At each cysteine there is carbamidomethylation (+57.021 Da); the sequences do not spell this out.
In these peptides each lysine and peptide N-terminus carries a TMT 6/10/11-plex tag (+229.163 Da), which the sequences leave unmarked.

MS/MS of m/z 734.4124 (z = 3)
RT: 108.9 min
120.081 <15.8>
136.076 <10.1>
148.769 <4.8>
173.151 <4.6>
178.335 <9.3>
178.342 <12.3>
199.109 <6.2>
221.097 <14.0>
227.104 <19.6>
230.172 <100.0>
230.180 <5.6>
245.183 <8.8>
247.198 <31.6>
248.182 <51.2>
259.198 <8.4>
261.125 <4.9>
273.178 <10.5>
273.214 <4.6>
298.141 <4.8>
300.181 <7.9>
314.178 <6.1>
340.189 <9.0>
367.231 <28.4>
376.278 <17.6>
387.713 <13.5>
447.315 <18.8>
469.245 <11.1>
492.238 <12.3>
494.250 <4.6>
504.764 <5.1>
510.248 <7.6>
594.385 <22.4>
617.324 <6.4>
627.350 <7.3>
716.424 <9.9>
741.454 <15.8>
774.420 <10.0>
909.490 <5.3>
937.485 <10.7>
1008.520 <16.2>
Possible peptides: {"HPYFYAPELLFFAK": "99%"}
Modifications: only the fixed ones
Theoretical neutral mass: 2200.2127 Da
Source protein: Albumin (ALB, P02768)
Taxon: Homo sapiens
Order not fixed by the main ion series: P2-Y3, P7-L10
Interpreted peaks: 120.08: F immonium | 136.08: Y immonium | 230.17: tag ion | 298.14: internal APE | 314.18: b3++ | 340.19: internal PEL | 367.23: b1+ | 376.28: y1+ | 387.71: b4++ | 447.32: y2+ | 469.25: b5++ | 504.76: b6++ | 594.39: y3+ | 627.35: b3+ | 741.45: y4+ | 774.42: b4+ | 909.49: y13-NH3++ | 937.49: b5+ | 1008.52: b6+

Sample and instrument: Species in the dataset: Homo sapiens and Rattus norvegicus. The study compares proteomes of wild type and Mecp2 knockout rat cortex, hippocampus and cerebrospinal fluid at postnatal day 25, cerebrospinal fluid of Rett syndrome patients before and after recombinant IGF-1 treatment, and LUHMES neurons carrying Mecp2 knockout or disease-associated point mutations. Tissue and cell samples were TMT-labelled; cerebrospinal fluid was measured label-free. Only two TMT pooled runs are deposited here. Protease for the digest: trypsin. Measured on Orbitrap Fusion Lumos (HCD).